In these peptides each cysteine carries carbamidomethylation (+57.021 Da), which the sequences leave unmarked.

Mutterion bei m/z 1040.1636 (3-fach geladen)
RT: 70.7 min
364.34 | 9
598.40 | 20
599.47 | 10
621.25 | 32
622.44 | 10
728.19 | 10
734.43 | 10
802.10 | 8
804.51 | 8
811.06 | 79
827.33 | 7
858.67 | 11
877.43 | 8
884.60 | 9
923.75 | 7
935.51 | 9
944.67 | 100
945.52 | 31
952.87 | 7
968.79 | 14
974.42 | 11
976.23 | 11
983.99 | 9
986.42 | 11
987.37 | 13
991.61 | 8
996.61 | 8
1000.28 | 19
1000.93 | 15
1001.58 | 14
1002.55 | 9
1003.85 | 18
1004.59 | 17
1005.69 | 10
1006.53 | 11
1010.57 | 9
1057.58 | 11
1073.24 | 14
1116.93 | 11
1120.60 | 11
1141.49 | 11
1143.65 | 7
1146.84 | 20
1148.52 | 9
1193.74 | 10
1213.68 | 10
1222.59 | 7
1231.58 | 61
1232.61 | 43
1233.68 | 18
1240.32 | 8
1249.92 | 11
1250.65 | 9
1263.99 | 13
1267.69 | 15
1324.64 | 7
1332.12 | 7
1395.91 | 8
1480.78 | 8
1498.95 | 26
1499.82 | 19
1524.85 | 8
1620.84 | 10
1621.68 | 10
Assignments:
364.34 y3+
621.25 y6+
734.43 y7+
976.23 y9+
1120.60 y11+
1620.84 y16+
811.06 y16++
944.67 y19++
1000.93 y20++
1073.24 y22++
1146.84 y23++
827.33 b8+
974.42 b9+
1231.58 b12+
1498.95 b15+
1000.28 b20++
1249.92 b25++
935.51 y19-H2O++
1213.68 b12-H2O+
1480.78 b15-H2O+
622.44 y6+ iso1
1232.61 b12+ iso1
1499.82 b15+ iso1
1621.68 y16+ iso1
Top candidate: VQGDVAAWFGSLPAVPAACTGSELLGAEGCK [highly likely]
Monoisotopic mass: 3117.4900 Da; Precursor error: -6.7 ppm; From protein: Polyamine ABC transporter, periplasmic polyamine-binding protein (ydcS, Q88MT2); Order not fixed by the main ion series: V1-W8, G10-S11, P13-V15, P16-T20, G21-S22, E23-L24, G26-E28, G29-K31

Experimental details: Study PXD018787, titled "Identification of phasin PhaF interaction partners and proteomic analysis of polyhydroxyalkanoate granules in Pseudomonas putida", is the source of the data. Species of origin: Pseudomonas putida KT2440. The digest was prepared with trypsin. Run on LTQ Orbitrap Velos, fragmented with CID. Fragments were measured at unit resolution, so match them within 0.5 m/z.